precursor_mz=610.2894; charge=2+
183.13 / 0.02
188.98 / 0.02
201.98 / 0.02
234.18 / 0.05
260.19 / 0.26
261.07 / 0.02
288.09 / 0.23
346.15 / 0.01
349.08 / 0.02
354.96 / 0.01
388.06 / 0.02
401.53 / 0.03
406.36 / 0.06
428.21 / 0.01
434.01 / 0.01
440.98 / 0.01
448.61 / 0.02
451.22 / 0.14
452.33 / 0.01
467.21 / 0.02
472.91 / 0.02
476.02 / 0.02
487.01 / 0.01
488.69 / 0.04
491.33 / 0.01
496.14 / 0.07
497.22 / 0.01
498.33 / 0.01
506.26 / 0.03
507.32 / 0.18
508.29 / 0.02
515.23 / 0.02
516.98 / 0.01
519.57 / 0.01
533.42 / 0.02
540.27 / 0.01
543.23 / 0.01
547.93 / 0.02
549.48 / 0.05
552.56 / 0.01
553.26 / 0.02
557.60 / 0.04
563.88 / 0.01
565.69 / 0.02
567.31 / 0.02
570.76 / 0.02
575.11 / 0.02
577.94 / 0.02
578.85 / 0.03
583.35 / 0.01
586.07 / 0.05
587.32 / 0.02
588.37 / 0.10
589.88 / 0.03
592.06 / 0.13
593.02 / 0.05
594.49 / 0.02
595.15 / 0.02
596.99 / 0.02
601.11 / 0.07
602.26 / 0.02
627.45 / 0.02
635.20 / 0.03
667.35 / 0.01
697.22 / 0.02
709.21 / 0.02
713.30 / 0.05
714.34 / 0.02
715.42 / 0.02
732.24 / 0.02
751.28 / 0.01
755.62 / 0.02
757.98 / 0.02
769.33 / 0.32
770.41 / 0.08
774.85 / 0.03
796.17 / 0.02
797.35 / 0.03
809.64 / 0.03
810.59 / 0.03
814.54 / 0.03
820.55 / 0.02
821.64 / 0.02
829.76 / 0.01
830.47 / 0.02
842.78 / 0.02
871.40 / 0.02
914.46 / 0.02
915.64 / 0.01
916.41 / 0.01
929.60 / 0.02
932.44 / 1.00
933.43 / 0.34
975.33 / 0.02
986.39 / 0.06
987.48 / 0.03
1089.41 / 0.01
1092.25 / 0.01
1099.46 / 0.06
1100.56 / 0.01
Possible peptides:
* C[+71.0371]IYYVTGDSK [medium]
Labelled peaks:
- 234.18: y2
- 260.19: a2
- 288.09: b2
- 451.22: b3
- 452.33: b3 isotope
- 507.32: y5
- 508.29: y5 isotope
- 588.37: y6-H2O
- 713.30: b5
- 714.34: b5 isotope
- 769.33: y7
- 770.41: y7 isotope
- 932.44: y8
- 933.43: y8 isotope
- 986.39: b8
- 987.48: b8 isotope

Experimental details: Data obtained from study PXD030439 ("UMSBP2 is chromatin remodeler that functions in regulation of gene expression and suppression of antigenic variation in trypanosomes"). Organism(s): Trypanosoma brucei. The study examines whether the Trypanosoma brucei zinc-finger protein UMSBP2 acts as a chromatin remodeler. Proteins binding UMSBP2 were captured from cell lysate on an affinity column carrying UMSBP2, eluted with high salt, separated by SDS-PAGE, and gel bands were identified by LC-MS/MS. Sample details: material: cell lysate; treatment: affinity pull-down with TbUMSBP2 bait; extract: high-salt eluate, SDS-PAGE gel band, tryptic digest. Digestion of the proteins employed trypsin. MS instrument: LTQ Orbitrap | fragmentation: CID. Expect fragment mass errors of up to 0.5 m/z.